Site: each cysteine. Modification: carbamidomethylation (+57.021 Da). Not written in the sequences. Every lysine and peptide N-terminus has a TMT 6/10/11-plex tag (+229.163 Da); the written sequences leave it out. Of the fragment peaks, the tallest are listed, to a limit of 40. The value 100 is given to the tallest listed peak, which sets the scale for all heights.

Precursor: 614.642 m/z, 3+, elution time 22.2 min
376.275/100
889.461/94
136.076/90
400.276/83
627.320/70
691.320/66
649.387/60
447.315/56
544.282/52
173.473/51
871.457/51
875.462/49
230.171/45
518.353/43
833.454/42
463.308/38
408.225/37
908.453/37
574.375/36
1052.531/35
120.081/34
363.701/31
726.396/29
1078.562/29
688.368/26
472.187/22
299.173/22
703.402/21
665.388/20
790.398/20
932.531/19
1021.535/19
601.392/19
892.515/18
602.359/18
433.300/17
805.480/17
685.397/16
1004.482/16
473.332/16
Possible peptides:
1) LGW(ox)TADYVM(ox)ANSPR | 90%
Molecular formula: C78[13C]4H125N20[15N]O25S; Monoisotopic mass: 1840.8981 Da; Cleavages seen: 7 of 13; Protein match: Pherophorin domain-containing protein (CHLRE_09g396100v5, A0A2K3DD77); Position in protein: 121-134; Observed mass: 1840.904 Da; Order taken from the database: L1-G2, A5-D6, A10-R14
Peaks accounted for: 136.076 (Imm-Y), 230.171 (cleaved tag), 400.276 (b2), 544.282 (y5), 602.359 (b3), 627.320 (y6-CH4SO), 685.397 (b4-H2O), 691.320 (y6), 703.402 (b4), 726.396 (y7-CH4SO), 790.398 (y7), 871.457 (b6-H2O), 889.461 (b6), 1004.482 (y9-CH4SO), 1052.531 (b7)

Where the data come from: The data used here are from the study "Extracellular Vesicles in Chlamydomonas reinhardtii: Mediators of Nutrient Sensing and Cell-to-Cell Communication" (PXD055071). Taxonomy: Chlamydomonas reinhardtii. Conditions of this sample: material: extracellular vesicles from culture medium. Enzymatic digestion was performed using trypsin. Spectra were acquired by HCD fragmentation; the instrument was Orbitrap Fusion.